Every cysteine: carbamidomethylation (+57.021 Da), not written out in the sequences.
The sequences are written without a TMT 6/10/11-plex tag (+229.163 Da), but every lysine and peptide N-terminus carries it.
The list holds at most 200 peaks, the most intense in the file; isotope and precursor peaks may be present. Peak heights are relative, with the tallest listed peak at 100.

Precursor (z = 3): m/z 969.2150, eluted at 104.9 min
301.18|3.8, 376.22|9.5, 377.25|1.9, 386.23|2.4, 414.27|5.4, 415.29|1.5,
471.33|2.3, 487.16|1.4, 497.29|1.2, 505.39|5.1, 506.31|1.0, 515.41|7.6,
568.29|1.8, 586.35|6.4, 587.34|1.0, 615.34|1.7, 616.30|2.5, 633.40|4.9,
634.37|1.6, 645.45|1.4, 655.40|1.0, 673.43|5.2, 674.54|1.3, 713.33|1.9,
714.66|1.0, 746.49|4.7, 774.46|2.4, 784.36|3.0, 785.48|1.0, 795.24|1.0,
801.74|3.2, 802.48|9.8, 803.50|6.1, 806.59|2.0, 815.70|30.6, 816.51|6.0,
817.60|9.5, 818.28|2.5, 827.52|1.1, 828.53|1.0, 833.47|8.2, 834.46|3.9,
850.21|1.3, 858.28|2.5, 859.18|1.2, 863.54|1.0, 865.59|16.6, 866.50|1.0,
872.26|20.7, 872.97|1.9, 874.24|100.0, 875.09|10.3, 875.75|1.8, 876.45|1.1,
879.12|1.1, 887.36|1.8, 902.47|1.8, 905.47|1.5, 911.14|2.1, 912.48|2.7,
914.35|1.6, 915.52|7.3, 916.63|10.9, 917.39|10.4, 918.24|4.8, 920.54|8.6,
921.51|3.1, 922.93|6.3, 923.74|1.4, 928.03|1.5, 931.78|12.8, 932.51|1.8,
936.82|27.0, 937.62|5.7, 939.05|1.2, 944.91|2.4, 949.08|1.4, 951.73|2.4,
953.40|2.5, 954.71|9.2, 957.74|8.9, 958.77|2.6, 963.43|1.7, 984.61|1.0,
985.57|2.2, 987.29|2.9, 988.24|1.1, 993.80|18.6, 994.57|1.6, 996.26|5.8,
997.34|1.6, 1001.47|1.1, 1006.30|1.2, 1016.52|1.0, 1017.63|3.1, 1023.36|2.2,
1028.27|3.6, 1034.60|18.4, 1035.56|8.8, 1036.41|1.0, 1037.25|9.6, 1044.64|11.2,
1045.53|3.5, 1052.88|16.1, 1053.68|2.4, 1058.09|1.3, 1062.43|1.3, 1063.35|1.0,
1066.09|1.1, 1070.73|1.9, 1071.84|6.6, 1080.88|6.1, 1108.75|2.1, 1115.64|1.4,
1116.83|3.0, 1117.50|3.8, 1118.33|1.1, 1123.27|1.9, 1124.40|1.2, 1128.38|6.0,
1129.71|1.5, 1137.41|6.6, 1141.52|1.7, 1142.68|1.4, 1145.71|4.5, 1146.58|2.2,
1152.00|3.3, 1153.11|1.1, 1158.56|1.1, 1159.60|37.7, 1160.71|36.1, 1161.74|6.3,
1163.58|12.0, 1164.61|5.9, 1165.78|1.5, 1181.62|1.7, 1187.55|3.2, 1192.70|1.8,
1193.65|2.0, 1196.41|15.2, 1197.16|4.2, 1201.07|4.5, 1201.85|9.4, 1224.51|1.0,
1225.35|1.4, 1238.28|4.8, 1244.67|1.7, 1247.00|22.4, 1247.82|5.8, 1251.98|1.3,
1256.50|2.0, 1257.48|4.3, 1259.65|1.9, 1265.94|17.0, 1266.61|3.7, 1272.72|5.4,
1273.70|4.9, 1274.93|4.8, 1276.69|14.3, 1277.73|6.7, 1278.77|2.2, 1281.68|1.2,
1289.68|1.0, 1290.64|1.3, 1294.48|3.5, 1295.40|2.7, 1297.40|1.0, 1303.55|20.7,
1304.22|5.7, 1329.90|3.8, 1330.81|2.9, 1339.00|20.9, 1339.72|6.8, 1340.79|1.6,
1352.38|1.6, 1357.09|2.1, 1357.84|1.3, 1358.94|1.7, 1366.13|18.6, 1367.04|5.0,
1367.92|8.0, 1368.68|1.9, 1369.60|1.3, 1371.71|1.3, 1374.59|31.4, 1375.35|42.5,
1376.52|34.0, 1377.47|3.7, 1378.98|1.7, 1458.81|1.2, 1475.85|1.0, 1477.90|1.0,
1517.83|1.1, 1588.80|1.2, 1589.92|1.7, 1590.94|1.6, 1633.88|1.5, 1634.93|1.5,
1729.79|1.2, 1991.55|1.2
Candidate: ALTASEIEDLKLENSSLQEK
Match confidence: almost certain
Lower-ranked matches: none found
Mods: only the fixed ones
Monoisotopic mass: 2904.6264 Da
Intensity explained: 50%
Bond coverage: 19 of 19
Neutral mass: 2904.623 Da
Fragment assignments: b1 301.18; y1 376.22; y1 isotope 377.25; a2 386.23; b2 414.27; b2 isotope 415.29; y2 505.39; y2 isotope 506.31; b3 515.41; b4 586.35; b4 isotope 587.34; y3-17 616.30; y3 633.40; y3 isotope 634.37; b5 673.43; b5 isotope 674.54; y4 746.49; b6-18 784.36; b6-18 isotope 785.48; b6 802.48; b6 isotope 803.50; b11^2+ 815.70; y10^2+ 817.60; y5 833.47; y5 isotope 834.46; b12^2+ 872.26; y11^2+ 874.24; b7 915.52; y6 920.54; y6 isotope 921.51; y12^2+ 931.78; b13^2+ 936.82; b14^2+ 993.80; y13^2+ 996.26; y7-17 1017.63; y7 1034.60; y7 isotope 1035.56; b15^2+ 1037.25; b8 1044.64; b8 isotope 1045.53; y14^2+ 1052.88; b9 1159.60; y8 1163.58; y8 isotope 1164.61; y17^2+ 1196.41; b18^2+ 1201.07; y18^2+ 1247.00; b19^2+ 1265.94; b10 1272.72; b10 isotope 1273.70; y9 1276.69; y9 isotope 1277.73; y19^2+ 1303.55

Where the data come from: The sample comes from Homo sapiens. Sample details: fraction: 2. The digesting enzyme was trypsin. The mass spectrometer used was Orbitrap Fusion Lumos, with CID as the fragmentation method. Expect fragment mass errors of up to 0.5 m/z.